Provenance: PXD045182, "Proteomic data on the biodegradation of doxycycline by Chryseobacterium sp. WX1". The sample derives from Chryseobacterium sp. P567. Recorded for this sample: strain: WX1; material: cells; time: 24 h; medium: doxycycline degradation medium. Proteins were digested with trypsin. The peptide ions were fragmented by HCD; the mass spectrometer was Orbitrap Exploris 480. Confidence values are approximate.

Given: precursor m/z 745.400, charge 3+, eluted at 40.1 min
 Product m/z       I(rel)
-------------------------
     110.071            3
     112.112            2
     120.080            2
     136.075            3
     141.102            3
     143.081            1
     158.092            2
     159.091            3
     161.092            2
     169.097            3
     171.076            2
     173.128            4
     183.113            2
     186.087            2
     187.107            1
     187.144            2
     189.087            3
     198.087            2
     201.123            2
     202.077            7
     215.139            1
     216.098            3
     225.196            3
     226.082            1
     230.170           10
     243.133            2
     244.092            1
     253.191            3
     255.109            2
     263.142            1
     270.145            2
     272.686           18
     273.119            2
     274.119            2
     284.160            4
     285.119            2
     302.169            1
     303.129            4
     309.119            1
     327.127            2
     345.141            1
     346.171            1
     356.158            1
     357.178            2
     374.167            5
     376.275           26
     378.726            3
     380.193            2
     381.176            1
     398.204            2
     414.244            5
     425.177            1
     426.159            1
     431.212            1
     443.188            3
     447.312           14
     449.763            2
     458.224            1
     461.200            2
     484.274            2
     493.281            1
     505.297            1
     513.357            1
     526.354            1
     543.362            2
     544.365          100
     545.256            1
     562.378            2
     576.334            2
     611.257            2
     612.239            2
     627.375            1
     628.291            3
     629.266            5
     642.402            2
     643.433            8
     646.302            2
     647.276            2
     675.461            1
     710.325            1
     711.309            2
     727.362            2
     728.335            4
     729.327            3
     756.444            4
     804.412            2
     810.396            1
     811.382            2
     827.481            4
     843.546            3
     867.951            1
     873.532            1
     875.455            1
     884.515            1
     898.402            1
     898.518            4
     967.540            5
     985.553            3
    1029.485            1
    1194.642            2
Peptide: TSNASWVSTLENTVTVPAK(+229.16) [99%]
Modified residues: a TMT 6/10/11-plex tag on K19; Calculated monoisotopic mass: 2233.1793 Da; Bond coverage: 10 of 18; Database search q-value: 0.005; Measured neutral mass: 2233.178 Da; Residues whose order the peaks leave open: T1-S2, V7-T13, V14-T15
Matched peaks:
internal-PA-CO 141.102
internal-NA-CO 158.092
Imm-W 159.091
a2 161.092
internal-PA 169.097
b2-H2O 171.076
internal-TV-CO 173.128
internal-TV-H2O 183.113
internal-NA 186.087
internal-VS 187.107
internal-TL-CO 187.144
b2 189.087
internal-NT-H2O 198.087
internal-TV 201.123
internal-TL 215.139
internal-NT 216.098
internal-EN-H2O 226.082
whole tag 230.170
internal-LE 243.133
internal-EN 244.092
internal-SNA-H2O 255.109
y3^2 272.686
internal-SNA 273.119
internal-SW 274.119
internal-STL-H2O 284.160
b3-H2O 285.119
internal-STL 302.169
b3 303.129
internal-ENT-H2O 327.127
internal-ENT 345.141
a4 346.171
b4-H2O 356.158
internal-LEN 357.178
b4 374.167
y1 376.275
internal-STLE 431.212
b5-H2O 443.188
y2 447.312
internal-TLEN 458.224
b5 461.200
y3-H2O 526.354
y3 544.365
b6-H2O 629.266
y4 643.433
b6 647.276
b7-H2O 728.335
b7-NH3 729.327
y6 843.546